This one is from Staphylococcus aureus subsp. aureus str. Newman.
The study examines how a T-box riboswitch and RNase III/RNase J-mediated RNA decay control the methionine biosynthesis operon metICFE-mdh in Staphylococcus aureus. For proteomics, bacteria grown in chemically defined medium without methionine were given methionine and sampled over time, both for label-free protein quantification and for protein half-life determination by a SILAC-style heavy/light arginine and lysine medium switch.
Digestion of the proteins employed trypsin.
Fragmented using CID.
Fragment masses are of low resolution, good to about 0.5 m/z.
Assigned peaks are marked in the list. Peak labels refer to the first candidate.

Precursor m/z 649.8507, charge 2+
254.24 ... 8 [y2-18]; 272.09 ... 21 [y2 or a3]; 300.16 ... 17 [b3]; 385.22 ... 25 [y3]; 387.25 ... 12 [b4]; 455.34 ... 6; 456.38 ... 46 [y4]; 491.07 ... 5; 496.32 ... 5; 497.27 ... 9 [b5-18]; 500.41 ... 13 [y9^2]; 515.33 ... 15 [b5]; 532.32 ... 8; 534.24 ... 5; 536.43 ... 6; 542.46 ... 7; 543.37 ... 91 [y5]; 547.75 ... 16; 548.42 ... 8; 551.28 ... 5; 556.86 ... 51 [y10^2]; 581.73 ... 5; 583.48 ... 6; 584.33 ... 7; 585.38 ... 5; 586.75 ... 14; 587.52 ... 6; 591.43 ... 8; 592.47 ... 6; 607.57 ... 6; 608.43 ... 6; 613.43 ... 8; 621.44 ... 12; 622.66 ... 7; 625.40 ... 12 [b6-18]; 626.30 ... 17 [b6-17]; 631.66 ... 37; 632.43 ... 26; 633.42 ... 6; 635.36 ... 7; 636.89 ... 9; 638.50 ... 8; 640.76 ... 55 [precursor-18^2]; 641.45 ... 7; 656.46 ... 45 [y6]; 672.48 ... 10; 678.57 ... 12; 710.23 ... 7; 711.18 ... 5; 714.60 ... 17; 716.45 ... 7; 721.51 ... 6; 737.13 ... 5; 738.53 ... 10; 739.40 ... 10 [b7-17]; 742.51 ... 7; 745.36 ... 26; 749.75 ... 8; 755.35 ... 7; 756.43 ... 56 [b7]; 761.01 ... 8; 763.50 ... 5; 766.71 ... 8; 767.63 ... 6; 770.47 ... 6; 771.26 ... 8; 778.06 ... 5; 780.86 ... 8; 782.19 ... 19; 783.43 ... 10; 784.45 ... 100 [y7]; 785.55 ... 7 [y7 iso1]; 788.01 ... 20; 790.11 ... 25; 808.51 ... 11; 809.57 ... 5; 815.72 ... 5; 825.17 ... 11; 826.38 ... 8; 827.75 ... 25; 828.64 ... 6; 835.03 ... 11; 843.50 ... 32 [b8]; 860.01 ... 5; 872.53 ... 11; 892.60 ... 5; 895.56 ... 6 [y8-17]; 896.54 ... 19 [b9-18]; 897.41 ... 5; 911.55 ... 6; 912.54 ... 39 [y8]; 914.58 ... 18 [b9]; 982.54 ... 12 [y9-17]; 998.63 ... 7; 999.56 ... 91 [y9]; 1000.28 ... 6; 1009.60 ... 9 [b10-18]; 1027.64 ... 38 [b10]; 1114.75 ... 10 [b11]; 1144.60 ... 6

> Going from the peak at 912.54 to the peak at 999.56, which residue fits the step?
The two peaks differ by 87.02; this matches serine (S), residue mass 87.03.

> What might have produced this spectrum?
DALSQQLSALSR[Label:13C(6)15N(4)]
ID confidence: almost certain, 99%

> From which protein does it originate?
Type VII secretion system accessory factor EsaA (esaA, P0C049), residues 578 to 589.

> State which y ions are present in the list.
y3, y4, y5, y6, y7, y8, y9 and y10.

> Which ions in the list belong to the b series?
b3, b4, b5, b7, b8, b9, b10 and b11.